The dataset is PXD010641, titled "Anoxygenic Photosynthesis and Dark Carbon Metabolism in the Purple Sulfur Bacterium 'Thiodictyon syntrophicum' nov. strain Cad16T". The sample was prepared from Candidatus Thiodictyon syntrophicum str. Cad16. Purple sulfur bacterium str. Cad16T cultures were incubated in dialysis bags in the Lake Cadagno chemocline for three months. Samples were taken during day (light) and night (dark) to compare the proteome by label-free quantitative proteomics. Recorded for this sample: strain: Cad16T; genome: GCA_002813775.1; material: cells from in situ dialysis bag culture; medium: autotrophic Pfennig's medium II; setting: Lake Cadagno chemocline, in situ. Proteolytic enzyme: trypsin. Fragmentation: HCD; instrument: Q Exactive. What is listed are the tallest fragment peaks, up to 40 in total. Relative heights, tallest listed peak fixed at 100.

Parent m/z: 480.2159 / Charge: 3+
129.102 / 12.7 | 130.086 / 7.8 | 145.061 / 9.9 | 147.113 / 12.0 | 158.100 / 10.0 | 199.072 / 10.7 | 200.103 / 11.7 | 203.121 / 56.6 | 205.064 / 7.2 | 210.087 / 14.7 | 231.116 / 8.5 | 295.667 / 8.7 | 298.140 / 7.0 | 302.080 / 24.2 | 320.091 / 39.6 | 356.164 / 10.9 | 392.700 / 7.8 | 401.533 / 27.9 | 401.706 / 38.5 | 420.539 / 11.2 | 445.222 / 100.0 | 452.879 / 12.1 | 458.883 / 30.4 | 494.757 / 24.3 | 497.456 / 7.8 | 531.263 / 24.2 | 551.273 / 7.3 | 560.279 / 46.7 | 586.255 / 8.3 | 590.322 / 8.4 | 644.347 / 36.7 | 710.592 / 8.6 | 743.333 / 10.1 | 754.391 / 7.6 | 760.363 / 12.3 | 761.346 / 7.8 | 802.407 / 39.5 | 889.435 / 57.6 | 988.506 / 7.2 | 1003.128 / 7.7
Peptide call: DGM[+15.9949]MVSPDRETGK (0.99)
Mods: oxidation on M3
Chemical formula: C56H95N17O23S2
Explained intensity: 69%
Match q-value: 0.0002
Organism: Candidatus Thiodictyon
Measured neutral mass: 1437.626 Da
Stretches of unproven order: D1-M3, P7-D8, R9-G12
Fragment assignments: 147.113 [y1]; 590.322 [y5]; 295.667 [y5++]; 802.407 [y7]; 401.706 [y7++]; 889.435 [y8]; 445.222 [y8++]; 988.506 [y9]; 494.757 [y9++]; 560.279 [y10++]; 320.091 [b3]; 129.102 [y1-H2O]; 130.086 [y1-NH3]; 392.700 [y7-H2O++]; 551.273 [y10-H2O++]; 302.080 [b3-H2O]; 145.061 [a2]; 458.883 [prec-CH4SO+++]; 203.121 [int MV-CO]; 205.064 [int GM[+15.9949]]; 231.116 [int MV]